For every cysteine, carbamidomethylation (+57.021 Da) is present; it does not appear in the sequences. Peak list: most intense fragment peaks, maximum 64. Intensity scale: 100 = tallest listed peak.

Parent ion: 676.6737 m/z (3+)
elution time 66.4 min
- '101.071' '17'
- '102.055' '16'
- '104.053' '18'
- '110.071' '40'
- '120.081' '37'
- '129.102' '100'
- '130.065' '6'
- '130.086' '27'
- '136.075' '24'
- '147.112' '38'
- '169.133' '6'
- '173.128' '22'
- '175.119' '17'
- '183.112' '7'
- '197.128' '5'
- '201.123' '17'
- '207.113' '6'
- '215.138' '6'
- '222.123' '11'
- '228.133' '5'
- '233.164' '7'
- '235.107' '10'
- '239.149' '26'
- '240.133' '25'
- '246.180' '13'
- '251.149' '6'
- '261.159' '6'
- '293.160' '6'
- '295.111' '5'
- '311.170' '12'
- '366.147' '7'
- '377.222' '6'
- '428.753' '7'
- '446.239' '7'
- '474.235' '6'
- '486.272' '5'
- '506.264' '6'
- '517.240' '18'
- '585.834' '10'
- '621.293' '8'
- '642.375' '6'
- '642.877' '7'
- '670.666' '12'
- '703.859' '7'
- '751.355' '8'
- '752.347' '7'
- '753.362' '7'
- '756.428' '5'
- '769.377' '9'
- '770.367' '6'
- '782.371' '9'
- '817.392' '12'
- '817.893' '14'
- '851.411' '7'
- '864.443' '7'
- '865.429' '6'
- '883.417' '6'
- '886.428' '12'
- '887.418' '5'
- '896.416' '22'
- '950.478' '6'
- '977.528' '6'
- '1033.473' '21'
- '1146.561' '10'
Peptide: QKAYMFILHNFEEMVK [0.99]
Mods: none; Molecular formula: C94H142N22O24S2; Calculated monoisotopic mass: 2027.0009 Da; Protein match: Kelch-like protein 10 (KLHL10, Q6JEL2); Protein's organism: Homo sapiens; Precursor neutral mass: 2026.999 Da
Fragment matches:
- 101.071: a1
- 102.055: immonium E
- 104.053: immonium M
- 110.071: immonium H
- 120.081: b2-H2O^2
- 129.102: y1-H2O
- 130.086: y1-NH3
- 136.075: immonium Y
- 147.112: y1
- 207.113: AY-CO internal
- 233.164: FI-CO internal
- 235.107: AY internal
- 239.149: b2-H2O
- 240.133: b2-NH3
- 246.180: y2
- 251.149: LH internal
- 261.159: FI internal
- 295.111: YM internal
- 311.170: b3-NH3
- 366.147: AYM internal
- 377.222: y3
- 474.235: b4-NH3
- 506.264: y4
- 517.240: y8^2
- 670.666: prec-H2O^3
- 703.859: y11^2
- 751.355: b6-H2O
- 752.347: b6-NH3
- 753.362: b12-NH3^2
- 782.371: y6
- 817.392: b13-H2O^2
- 817.893: b13-NH3^2
- 864.443: b7-H2O
- 865.429: b7-NH3
- 886.428: y14^2
- 896.416: y7
- 950.478: y15^2
- 977.528: b8-H2O
- 1033.473: y8
- 1146.561: y9

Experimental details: Organism: Homo sapiens. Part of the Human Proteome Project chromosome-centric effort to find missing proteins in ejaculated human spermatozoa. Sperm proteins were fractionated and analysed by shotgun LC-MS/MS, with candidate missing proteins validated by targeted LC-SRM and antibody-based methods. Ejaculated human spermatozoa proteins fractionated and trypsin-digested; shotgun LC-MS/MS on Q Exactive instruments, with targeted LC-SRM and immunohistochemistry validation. Conditions of this sample: material: ejaculated spermatozoa. Proteins were cut into peptides with trypsin. Fragment ions were generated by HCD.